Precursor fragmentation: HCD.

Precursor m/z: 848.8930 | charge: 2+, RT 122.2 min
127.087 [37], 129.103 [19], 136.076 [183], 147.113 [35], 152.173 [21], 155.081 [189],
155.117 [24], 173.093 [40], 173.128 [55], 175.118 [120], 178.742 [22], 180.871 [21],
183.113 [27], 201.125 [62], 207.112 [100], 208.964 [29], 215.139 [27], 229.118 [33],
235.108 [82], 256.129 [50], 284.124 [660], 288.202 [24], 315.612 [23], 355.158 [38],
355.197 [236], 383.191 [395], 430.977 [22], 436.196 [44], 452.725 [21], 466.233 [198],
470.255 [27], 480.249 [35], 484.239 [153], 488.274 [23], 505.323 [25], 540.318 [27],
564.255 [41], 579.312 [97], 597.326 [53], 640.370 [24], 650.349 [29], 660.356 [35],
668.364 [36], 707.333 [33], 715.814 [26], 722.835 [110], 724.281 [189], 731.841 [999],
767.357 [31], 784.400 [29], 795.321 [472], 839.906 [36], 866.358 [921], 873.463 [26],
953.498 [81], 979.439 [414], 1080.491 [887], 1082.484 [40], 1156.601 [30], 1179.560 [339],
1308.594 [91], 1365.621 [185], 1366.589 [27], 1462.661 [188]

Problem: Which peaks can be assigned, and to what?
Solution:
mz,ion
175.118,y1 +R
436.196,y3 +TC(+57.02)
564.255,y4 +Q
724.281,y5 +C(+57.02)
795.321,y6 +A
866.358,y7 +A
979.439,y8 +I
1080.491,y9 +T
1179.560,y10 +V
1308.594,y11 +E
1365.621,y12 +G
1462.661,y13 +P
731.841,y13++
767.357,y14++ +A
235.108,b2 +YA
722.835,y13-H2O++
207.112,a2
127.087,internal PG-CO
155.081,internal PG
215.139,internal TI
229.118,internal EV
284.124,internal PGE
355.158,internal APGE
383.191,internal PGEV
484.239,internal PGEVT
597.326,internal PGEVTI
136.076,imm(Y)

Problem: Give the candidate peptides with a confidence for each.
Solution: YAPGEVTIAAC(+57.02)QTC(+57.02)R - high

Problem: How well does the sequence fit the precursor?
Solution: The calculated m/z equals 848.8927; accordingly, the error equals +0.3 ppm.

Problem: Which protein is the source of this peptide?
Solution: Mucin-6 (MUC6, Q6W4X9), residues 366 to 380.

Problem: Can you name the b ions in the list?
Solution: b2.